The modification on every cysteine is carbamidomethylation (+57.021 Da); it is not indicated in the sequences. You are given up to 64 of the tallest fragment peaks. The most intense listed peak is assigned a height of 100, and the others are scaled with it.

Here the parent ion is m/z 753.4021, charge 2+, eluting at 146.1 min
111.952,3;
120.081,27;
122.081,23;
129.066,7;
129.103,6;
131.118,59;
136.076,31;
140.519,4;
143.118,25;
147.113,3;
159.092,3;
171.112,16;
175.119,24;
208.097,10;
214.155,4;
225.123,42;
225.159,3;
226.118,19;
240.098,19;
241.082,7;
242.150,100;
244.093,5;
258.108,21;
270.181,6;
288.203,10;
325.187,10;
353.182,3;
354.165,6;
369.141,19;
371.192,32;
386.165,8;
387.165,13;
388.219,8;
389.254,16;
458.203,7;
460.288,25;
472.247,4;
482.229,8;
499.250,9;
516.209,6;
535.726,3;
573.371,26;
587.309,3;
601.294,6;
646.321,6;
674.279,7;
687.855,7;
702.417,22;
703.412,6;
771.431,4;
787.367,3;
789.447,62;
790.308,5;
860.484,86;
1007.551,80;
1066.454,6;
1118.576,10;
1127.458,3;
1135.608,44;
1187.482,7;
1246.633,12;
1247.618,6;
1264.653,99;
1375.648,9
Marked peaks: 175.119 y1 +R, 288.203 y2 +L, 389.254 y3 +T, 460.288 y4 +A, 573.371 y5 +L, 702.417 y6 +E, 789.447 y7 +S, 860.484 y8 +A, 1007.551 y9 +F, 1135.608 y10 +Q, 1264.653 y11 +E, 242.150 b2 +LQ, 371.192 b3 +E, 499.250 b4 +Q, 646.321 b5 +F, 771.431 y7-H2O, 1118.576 y10-NH3, 1246.633 y11-H2O, 1247.618 y11-NH3, 687.855 y12-H2O(2+), 225.123 b2-NH3, 353.182 b3-H2O, 354.165 b3-NH3, 482.229 b4-NH3, 787.367 b7-NH3, 214.155 a2, 240.098 QE-H2O internal, 258.108 QE internal, 386.165 QEQ internal, 120.081 imm. F
Assignment: LQEQFASELATLR
Estimated probability: 99%
Mass error: +0.7 ppm; Explained intensity: 70%; Backbone bonds with an ion: 11 of 12; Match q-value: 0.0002; Observed mass: 1504.790 Da; Order taken from the database: L1-Q2

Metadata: The protein sample was treated with trypsin for digestion. The measurements used Q Exactive as the mass spectrometer and HCD for fragmentation.